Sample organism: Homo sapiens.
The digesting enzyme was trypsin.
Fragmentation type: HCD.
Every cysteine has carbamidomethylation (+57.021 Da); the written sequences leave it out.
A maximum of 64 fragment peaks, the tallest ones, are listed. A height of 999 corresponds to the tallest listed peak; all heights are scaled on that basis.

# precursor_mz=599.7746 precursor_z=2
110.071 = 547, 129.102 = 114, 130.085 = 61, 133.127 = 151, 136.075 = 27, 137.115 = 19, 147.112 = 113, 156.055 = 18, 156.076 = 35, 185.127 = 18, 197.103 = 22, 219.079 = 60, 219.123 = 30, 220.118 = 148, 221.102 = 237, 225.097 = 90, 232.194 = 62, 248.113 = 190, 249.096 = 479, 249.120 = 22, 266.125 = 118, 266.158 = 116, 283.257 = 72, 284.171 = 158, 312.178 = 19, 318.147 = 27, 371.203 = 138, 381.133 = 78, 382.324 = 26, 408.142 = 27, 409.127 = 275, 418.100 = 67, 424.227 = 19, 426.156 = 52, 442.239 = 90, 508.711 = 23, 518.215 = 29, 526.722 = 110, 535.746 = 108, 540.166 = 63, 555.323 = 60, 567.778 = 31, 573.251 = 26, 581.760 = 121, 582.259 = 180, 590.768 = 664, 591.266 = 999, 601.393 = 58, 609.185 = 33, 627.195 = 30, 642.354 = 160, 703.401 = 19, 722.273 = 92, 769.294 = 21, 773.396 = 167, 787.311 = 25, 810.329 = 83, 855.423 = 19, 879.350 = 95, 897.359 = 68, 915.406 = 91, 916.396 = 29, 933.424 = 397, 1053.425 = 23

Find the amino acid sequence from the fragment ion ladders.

The neutral mass of the precursor (m/z 599.7746, 2+) is 1197.535 Da.

y series, reading in from the C-terminus, initial value water plus a proton (19.018):
y1 147.112: +128.094 = K
y2 284.171: +137.059 = H
y3 371.203: +87.032 = S
y4 442.239: +71.036 = A
y5 555.323: +113.084 = L/I
y6 642.354: +87.031 = S
y7 773.396: +131.042 = M
y8 933.424: +160.028 = C(+57.02)
How far from the last y ion to MH+? 265.12 = a gap that fits H + Q (order open)

The b ions, taken from the N-terminus, build up from a proton (1.007):
b2 266.125: +265.118 = a gap that fits H + Q (order open)
b3 426.156: +160.031 = C(+57.02)

The steps fix {265.118}CMSLASHK, where a mass stands for residues that they leave open. L = Leu or Ile.

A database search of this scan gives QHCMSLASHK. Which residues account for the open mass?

265.118: QH, 265.117 by calculation
Whole peptide: calculated 1197.538 Da, measured 1197.535.

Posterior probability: 99%
Fragment matches: 591.266 p-NH3++ | 590.768 p-H2O++ | 110.071 immonium H | 249.096 b2-NH3+ | 933.424 y8+ | 409.127 b3-NH3+ | 248.113 b2-H2O+ | 773.396 y7+ | 642.354 y6+ | 284.171 y2+ | 371.203 y3+ | 266.125 b2+ | 266.158 y2-H2O+ | 129.102 y1-H2O+ | 147.112 y1+ | 526.722 b9++ | 535.746 y9++ | 915.406 y8-H2O+ | 225.097 int(SH) | 442.239 y4+ | 810.329 b7-H2O+ | 540.166 b4-NH3+ | 130.085 y1-NH3+ | 219.079 int(MS) | 555.323 y5+ | 426.156 b3+ | 627.195 b5-NH3+ | 916.396 y8-NH3+ | 408.142 b3-H2O+ | 197.103 int(SH-CO) | 424.227 y4-H2O+ | 185.127 int(LA)